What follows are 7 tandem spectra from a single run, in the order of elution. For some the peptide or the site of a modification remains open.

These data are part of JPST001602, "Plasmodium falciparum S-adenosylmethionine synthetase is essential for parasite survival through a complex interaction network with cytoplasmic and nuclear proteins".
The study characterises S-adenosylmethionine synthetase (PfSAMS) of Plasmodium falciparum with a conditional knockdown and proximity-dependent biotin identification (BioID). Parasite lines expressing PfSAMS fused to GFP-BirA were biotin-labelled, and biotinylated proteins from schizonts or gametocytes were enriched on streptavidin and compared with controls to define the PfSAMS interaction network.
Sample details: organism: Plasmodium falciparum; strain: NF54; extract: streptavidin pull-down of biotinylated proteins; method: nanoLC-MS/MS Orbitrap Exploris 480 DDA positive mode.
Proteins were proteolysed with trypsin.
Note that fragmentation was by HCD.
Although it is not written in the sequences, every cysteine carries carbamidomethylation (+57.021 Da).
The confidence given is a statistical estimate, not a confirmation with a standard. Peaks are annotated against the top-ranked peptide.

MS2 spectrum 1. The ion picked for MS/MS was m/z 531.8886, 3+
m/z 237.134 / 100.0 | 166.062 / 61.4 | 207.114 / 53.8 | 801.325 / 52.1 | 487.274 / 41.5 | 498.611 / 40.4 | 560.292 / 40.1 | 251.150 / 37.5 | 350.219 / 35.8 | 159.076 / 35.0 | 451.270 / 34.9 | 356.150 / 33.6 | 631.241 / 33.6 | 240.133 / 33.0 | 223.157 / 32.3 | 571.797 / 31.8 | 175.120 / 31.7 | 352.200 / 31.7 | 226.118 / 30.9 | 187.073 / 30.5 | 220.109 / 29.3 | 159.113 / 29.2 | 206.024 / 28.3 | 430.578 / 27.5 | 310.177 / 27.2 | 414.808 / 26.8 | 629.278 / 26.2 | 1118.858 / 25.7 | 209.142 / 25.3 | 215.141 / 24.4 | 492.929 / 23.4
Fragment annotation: no ion series assigned
Proposed peptide: no peptide assigned

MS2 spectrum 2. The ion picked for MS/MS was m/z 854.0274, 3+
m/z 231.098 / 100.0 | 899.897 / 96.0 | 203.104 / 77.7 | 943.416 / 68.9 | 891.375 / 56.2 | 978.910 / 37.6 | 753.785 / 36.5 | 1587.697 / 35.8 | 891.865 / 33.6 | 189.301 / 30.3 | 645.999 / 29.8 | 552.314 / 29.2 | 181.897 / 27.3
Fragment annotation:
899.897 → y15++
943.416 → y16++ +S
231.098 → b2 +TE
891.375 → y15-NH3++
203.104 → a2
Proposed peptide: TEENNSSPDNNNHNENNNDFIK (prob. 60%); alternatively none of these (prob. 40%)

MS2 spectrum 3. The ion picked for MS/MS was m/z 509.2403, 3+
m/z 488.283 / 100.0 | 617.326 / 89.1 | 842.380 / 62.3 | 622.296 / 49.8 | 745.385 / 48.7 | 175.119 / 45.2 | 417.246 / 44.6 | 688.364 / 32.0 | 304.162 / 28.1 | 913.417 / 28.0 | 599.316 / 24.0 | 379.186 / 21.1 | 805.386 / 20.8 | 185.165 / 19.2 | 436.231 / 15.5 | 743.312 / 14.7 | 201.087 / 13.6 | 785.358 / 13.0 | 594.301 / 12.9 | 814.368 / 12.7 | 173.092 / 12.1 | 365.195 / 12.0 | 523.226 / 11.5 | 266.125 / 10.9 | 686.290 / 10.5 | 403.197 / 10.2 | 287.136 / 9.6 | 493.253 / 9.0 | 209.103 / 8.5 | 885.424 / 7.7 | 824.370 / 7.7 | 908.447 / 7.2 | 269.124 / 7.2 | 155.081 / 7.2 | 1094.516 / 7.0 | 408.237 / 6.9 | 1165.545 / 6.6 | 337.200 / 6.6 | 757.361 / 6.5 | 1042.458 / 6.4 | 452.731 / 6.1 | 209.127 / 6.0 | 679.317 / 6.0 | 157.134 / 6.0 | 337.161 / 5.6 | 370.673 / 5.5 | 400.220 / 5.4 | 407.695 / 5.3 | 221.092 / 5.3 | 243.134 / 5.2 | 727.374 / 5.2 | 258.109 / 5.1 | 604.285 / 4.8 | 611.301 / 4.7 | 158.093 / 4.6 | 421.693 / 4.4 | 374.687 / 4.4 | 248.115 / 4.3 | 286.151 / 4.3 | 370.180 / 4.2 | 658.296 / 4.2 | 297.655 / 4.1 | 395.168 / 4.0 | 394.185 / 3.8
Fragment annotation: no ion series assigned
Proposed peptide: no confident match

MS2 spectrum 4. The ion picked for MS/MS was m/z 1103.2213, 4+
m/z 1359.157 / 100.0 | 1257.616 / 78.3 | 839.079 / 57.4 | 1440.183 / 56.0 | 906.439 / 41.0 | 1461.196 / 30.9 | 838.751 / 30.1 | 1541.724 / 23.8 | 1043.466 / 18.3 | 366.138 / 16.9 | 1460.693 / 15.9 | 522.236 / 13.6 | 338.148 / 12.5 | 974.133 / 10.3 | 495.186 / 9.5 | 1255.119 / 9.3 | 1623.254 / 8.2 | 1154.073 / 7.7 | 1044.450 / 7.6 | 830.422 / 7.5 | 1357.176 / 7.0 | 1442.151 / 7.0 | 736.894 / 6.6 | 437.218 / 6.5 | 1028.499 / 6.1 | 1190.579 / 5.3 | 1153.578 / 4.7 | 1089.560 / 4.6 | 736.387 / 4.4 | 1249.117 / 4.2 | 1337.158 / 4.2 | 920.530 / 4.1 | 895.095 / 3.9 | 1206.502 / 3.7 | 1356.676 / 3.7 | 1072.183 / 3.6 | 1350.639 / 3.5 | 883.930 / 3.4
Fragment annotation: no ion series assigned
Proposed peptide: unknown

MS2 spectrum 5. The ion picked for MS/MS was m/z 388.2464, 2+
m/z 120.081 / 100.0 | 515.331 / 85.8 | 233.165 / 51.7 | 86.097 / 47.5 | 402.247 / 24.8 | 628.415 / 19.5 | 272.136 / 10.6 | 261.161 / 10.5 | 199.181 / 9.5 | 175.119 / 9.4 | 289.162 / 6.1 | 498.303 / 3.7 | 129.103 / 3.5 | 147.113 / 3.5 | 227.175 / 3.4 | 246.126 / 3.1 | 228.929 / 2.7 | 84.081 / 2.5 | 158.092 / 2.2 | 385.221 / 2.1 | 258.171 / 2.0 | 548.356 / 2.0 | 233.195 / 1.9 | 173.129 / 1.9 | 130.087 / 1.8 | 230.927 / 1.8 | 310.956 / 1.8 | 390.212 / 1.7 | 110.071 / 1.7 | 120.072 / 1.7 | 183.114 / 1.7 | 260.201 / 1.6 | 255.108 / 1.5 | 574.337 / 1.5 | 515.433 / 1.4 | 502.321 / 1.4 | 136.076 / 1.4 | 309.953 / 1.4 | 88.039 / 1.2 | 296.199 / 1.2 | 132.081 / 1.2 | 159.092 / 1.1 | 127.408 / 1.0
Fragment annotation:
175.119 → y1 +R
289.162 → y3 +GG
402.247 → y4 +L
515.331 → y5 +I
258.171 → y5++
261.161 → b2 +IF
158.092 → y1-NH3
272.136 → y3-NH3
385.221 → y4-NH3
498.303 → y5-NH3
233.165 → a2
199.181 → internal-IL-CO
227.175 → internal-IL
86.097 → immonium L/I
120.081 → immonium F
Proposed peptide: IFILGGR (prob. 55%); alternatively none of these (prob. 45%)

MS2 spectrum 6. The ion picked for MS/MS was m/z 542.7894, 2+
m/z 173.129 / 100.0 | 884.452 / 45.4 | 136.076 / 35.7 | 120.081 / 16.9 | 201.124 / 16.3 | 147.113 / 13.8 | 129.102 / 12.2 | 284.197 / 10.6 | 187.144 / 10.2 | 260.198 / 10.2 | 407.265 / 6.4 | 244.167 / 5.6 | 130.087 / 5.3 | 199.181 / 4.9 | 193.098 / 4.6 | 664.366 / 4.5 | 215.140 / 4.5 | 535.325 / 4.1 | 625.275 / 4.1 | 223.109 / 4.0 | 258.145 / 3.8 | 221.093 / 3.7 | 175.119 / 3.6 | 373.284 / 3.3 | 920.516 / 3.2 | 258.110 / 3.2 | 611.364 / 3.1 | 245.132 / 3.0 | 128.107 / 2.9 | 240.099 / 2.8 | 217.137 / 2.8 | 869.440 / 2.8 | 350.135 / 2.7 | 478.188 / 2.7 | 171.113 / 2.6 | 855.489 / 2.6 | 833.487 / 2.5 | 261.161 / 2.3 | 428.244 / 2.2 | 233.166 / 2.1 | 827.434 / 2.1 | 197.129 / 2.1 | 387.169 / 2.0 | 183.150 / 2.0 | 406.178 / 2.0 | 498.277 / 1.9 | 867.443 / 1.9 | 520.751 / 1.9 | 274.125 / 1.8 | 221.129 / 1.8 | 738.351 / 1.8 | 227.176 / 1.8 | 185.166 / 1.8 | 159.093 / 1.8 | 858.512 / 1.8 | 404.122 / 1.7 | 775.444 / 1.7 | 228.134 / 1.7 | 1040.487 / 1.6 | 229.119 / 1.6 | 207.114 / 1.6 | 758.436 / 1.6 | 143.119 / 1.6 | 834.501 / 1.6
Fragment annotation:
147.113 → y1 +K
260.198 → y2 +I
407.265 → y3 +F
535.325 → y4 +Q
664.366 → y5 +E
827.434 → y6 +Y
258.145 → b2 +EK
129.102 → y1-H2O
130.087 → y1-NH3
120.081 → immonium F
136.076 → immonium Y
Proposed peptide: EKYEQFIK (prob. 95%)
Cleavages seen: 6 of 7

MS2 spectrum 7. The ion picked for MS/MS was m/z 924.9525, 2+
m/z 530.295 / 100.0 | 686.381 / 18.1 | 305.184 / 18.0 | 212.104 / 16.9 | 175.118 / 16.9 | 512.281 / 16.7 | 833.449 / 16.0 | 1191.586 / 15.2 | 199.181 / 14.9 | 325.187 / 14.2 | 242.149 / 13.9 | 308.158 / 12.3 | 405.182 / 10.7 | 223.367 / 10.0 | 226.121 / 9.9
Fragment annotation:
305.184 → y3 +TGK
530.295 → y5 +PQ
686.381 → y7 +GV
833.449 → y8 +F
212.104 → b2 +NP
325.187 → b3 +L
512.281 → y5-H2O
308.158 → b3-NH3
226.121 → internal-PQ
Proposed peptide: NPLSDMMNIFGVPQTGK (prob. 90%)
Cleavages seen: 6 of 16